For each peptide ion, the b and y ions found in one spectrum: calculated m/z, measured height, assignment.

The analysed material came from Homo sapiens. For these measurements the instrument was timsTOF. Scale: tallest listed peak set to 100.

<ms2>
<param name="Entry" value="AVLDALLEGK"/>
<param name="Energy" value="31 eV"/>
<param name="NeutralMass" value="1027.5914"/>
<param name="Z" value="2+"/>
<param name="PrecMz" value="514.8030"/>
<x>333.1768 399.2238 446.2609 559.3450 583.3450 630.3821 745.4091 858.4931</x>
<RelativeIntensity>54.4 31.6 45.1 39.9 14.5 90.1 68.4 100.0</RelativeIntensity>
<ann>"y3" "b4" "y4" "y5" "b6" "y6" "y7" "y8"</ann>
</ms2>

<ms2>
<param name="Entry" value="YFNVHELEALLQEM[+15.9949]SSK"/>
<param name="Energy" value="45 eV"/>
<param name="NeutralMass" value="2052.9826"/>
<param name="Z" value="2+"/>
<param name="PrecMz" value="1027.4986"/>
<x>597.2549 790.3519 903.4359 1022.5187 1032.4785 1151.5613 1264.6454 1530.7468</x>
<RelativeIntensity>62.2 100.0 70.0 73.3 92.2 60.0 66.7 73.3</RelativeIntensity>
<ann>"y5" "b6" "b7" "y9" "b8" "y10" "y11" "y13"</ann>
</ms2>

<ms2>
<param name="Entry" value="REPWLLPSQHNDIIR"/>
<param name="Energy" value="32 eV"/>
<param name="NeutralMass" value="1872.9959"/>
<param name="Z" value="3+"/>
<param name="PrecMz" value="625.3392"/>
<x>285.1452 286.1510 341.6872 383.2037 384.2116 398.2292 401.2871 490.2716 491.7569 516.3140 540.2833 554.3009 569.2831 596.8253 622.8304 630.3569 679.8518 682.3671 737.3653 767.4158 793.9073 794.9333 795.4512 859.4547 895.4744 979.5359 982.5065 1079.5592 1107.5946 1192.6433 1305.7274</x>
<RelativeIntensity>18.6 9.6 19.5 11.1 23.4 21.6 32.3 26.6 47.1 28.5 100.0 24.4 58.5 29.5 21.2 58.9 30.0 88.9 19.9 38.1 15.8 32.4 87.5 11.8 9.6 14.1 14.4 46.3 24.8 10.1 13.5</RelativeIntensity>
<ann>"b4++" "b2" "b5++" "b3" "y6++" "b6++" "y3" "b8++" "y8++" "y4" "y9++" "b9++" "b4" "y10++" "b10++" "y5" "b11++" "b5" "b12++" "y6" "b13++" "y13++" "b6" "y14++" "y7" "b8" "y8" "y9" "b9" "y10" "y11"</ann>
</ms2>

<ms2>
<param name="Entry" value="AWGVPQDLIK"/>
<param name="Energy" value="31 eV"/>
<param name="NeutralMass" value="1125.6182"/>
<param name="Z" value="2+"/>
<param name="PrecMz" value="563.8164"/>
<x>258.1237 315.1452 373.2809 414.2136 488.3079 616.3665 713.4192 812.4876 867.4359 869.5091 1055.5884</x>
<RelativeIntensity>26.0 37.1 32.3 11.1 17.4 17.2 100.0 25.8 7.3 46.0 18.9</RelativeIntensity>
<ann>"b2" "b3" "y3" "b4" "y4" "y5" "y6" "y7" "b8" "y8" "y9"</ann>
</ms2>

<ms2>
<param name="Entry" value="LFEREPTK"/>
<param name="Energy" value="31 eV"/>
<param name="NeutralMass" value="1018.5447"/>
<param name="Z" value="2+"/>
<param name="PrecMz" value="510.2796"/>
<x>261.1598 345.2133 474.2558 546.3035 630.3569 675.3461 759.3995 772.3988 873.4465 906.4680</x>
<RelativeIntensity>33.5 33.5 33.0 52.7 53.2 59.2 97.3 41.3 46.8 100.0</RelativeIntensity>
<ann>"b2" "y3" "y4" "b4" "y5" "b5" "y6" "b6" "b7" "y7"</ann>
</ms2>